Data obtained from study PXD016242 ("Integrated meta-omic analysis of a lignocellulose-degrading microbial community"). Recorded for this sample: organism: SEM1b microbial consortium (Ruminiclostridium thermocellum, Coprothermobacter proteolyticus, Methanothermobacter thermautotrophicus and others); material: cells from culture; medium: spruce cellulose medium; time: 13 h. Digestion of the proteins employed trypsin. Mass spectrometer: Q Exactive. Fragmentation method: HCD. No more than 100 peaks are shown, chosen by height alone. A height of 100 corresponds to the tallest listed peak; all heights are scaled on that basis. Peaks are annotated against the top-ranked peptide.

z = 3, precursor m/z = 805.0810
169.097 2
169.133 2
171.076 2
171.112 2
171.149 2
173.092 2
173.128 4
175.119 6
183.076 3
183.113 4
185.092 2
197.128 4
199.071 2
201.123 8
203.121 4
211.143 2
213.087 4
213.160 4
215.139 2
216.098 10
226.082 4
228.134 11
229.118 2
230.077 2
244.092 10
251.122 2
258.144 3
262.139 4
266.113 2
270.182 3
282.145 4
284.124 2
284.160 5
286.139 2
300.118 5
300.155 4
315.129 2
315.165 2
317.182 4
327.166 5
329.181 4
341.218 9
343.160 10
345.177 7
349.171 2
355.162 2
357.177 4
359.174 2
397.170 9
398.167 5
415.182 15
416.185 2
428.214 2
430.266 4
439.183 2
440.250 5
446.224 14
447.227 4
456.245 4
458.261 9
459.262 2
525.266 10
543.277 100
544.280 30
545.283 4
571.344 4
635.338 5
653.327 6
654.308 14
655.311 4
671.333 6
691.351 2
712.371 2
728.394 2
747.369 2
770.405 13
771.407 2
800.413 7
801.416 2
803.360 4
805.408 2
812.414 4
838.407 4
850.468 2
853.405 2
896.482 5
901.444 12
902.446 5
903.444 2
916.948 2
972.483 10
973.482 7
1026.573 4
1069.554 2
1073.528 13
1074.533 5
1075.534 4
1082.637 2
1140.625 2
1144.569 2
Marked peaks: 262.139 is y2 | 349.171 is y3 | 446.224 is y4 | 543.277 is y5 | 671.333 is y6 | 770.405 is y7 | 901.444 is y8 | 972.483 is y9 | 1073.528 is y10 | 1144.569 is y11 | 201.123 is b2 | 458.261 is b5 | 571.344 is b6 | 800.413 is b8 | 1026.573 is b10 | 1140.625 is b11 | 428.214 is y4-H2O | 525.266 is y5-H2O | 653.327 is y6-H2O | 654.308 is y6-NH3 | 327.166 is y6-H2O(2+) | 183.113 is b2-H2O | 284.160 is b3-H2O | 440.250 is b5-H2O | 173.128 is a2 | 430.266 is a5 | 173.092 is int. AT | 185.092 is int. PS | 213.160 is int. VL | 216.098 is int. NE-CO | 226.082 is int. NE-H2O | 228.134 is int. LN | 229.118 is int. DL | 230.077 is int. ND | 244.092 is int. NE | 258.144 is int. TGV | 270.182 is int. GVL | 282.145 is int. PPS | 300.118 is int. PSD | 315.129 is int. NEA | 341.218 is int. LLN | 343.160 is int. LND | 345.177 is int. STGV | 357.177 is int. LNE | 359.174 is int. MVQ | 397.170 is int. PPSD | 456.245 is int. LNDL | 447.227 is y4 M+1 | 459.262 is b5 M+1 | 544.280 is y5 M+1 | 545.283 is y5 M+2 | 655.311 is y6-NH3 M+1 | 771.407 is y7 M+1 | 801.416 is b8 M+1 | 902.446 is y8 M+1 | 903.444 is y8 M+2 | 973.482 is y9 M+1 | 1074.533 is y10 M+1 | 1075.534 is y10 M+2
Proposed peptide: ISTGVLNDLLNEATAMVQPPSDK
Chance of being right: 99%
Runners-up: -
Calculated mass: 2412.2206 Da
Precursor error: +0.2 ppm
Bond coverage: 16 of 22
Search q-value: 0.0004
Precursor neutral mass: 2412.221 Da